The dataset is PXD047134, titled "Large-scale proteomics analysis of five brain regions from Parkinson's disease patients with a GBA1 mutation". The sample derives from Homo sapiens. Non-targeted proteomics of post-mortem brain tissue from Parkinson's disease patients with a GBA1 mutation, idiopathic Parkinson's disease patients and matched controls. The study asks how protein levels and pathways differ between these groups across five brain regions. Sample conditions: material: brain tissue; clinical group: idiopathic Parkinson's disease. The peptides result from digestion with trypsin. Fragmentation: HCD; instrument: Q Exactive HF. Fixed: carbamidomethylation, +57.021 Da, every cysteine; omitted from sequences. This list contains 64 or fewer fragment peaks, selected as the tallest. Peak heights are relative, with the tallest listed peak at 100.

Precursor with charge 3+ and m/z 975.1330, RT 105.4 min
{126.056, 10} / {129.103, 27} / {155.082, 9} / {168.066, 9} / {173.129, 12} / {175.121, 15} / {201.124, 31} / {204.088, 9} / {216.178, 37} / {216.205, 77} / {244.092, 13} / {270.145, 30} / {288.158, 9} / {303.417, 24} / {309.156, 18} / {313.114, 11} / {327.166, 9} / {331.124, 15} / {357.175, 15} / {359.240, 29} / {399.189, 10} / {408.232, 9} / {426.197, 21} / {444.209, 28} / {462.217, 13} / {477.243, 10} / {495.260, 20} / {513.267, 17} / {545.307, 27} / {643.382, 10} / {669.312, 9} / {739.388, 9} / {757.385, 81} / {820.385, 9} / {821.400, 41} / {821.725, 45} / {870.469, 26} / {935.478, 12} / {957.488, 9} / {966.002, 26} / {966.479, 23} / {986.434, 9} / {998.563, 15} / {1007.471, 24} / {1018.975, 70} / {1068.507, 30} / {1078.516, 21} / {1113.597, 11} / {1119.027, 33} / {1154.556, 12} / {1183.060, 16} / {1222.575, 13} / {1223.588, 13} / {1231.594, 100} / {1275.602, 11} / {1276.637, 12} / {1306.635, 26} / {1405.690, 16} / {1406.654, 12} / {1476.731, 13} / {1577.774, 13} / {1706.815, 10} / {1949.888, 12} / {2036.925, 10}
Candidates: {"LSSSSPGATVSPSSSDAEYDKLPDADLAR": 0.99}
Calculated monoisotopic mass: 2922.3731 Da
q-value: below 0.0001
Protein's organism: Homo sapiens
Neutral mass: 2922.377 Da
Fragment annotation: 155.082 is int PG, 173.129 is a2, 175.121 is y1, 201.124 is b2, 270.145 is b3-H2O, 288.158 is b3, 327.166 is int PGAT, 357.175 is b4-H2O, 359.240 is y3, 444.209 is b5-H2O, 462.217 is b5, 513.267 is int PGATVS, 545.307 is y5, 669.312 is b8-H2O, 739.388 is y7-H2O, 757.385 is y7, 870.469 is y8, 998.563 is y9, 1018.975 is y19 2+, 1068.507 is y20 2+, 1113.597 is y10, 1119.027 is y21 2+, 1154.556 is y22 2+, 1183.060 is y23 2+, 1222.575 is y24-H2O 2+, 1231.594 is y24 2+, 1276.637 is y11, 1405.690 is y12, 1476.731 is y13, 1949.888 is y18, 2036.925 is y19